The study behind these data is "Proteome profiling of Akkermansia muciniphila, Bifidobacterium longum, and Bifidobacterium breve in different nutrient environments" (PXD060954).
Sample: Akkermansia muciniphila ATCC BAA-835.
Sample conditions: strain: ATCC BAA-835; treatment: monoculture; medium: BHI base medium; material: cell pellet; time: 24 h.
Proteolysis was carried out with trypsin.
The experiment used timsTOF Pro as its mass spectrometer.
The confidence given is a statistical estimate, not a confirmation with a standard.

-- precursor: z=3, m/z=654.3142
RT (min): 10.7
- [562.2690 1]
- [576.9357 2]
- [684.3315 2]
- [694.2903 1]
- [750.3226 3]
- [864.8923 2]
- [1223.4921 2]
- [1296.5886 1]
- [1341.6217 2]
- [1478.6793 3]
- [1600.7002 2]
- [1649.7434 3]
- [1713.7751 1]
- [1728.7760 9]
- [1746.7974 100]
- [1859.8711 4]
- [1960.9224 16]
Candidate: TLPGNHGVSYNHC(cam)YITK (99%)
PTMs: carbamidomethylation on C13
Theoretical neutral mass: 1959.9261 Da
Explained intensity: 94%
Backbone bonds with an ion: 8 of 16
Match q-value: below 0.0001
Source protein: Alanine racemase (Amuc_1850, B2UN53)
Residues: 254-270
Species: Akkermansia muciniphila
What each peak is:
- 1746.7974: y_15
- 1960.9224: parent
- 1728.7760: y_15-18
- 1859.8711: y_16
- 1478.6793: y_12
- 1649.7434: y_14
- 1341.6217: y_11
- 864.8923: y_15-18^2+
- 684.3315: y_5
- 1600.7002: b_14
- 1713.7751: b_15
- 562.2690: int. PGNHGV